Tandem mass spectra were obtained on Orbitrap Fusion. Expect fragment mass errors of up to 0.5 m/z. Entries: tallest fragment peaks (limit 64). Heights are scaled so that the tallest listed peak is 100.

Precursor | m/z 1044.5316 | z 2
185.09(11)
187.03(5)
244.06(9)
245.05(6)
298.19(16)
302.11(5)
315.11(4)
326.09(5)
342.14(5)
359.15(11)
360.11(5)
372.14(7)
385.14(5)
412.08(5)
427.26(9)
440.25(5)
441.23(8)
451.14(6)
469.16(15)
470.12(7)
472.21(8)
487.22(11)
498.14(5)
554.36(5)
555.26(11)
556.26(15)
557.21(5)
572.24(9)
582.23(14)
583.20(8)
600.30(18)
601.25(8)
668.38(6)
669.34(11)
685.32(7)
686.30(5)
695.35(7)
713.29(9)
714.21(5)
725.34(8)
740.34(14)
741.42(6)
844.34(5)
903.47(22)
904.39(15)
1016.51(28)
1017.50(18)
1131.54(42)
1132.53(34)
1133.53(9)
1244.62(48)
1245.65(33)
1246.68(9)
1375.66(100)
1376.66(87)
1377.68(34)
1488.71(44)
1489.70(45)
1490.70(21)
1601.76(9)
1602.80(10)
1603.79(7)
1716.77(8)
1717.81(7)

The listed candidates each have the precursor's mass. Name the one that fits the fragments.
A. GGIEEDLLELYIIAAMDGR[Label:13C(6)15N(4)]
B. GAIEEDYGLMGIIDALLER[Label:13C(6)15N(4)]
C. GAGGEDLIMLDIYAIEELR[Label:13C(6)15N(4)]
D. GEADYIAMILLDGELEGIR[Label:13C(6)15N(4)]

Result: C, GAGGEDLIMLDIYAIEELR[Label:13C(6)15N(4)].

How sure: secure
Peak assignments: {"y1": 185.09, "y2": 298.19, "b5": 372.14, "y3": 427.26, "b6-18": 469.16, "b6": 487.22, "y4": 556.26, "y4 iso1": 557.21, "a7": 572.24, "b7-18": 582.23, "b7": 600.30, "b7 iso1": 601.25, "y5": 669.34, "a8": 685.32, "b8-18": 695.35, "b8": 713.29, "b8 iso1": 714.21, "y6": 740.34, "y6 iso1": 741.42, "b9": 844.34, "y7": 903.47, "y7 iso1": 904.39, "y8": 1016.51, "y8 iso1": 1017.50, "y9": 1131.54, "y9 iso1": 1132.53, "y10": 1244.62, "y10 iso1": 1245.65, "y11": 1375.66, "y11 iso1": 1376.66, "y12": 1488.71, "y12 iso1": 1489.70, "y13": 1601.76, "y13 iso1": 1602.80, "y14": 1716.77, "y14 iso1": 1717.81}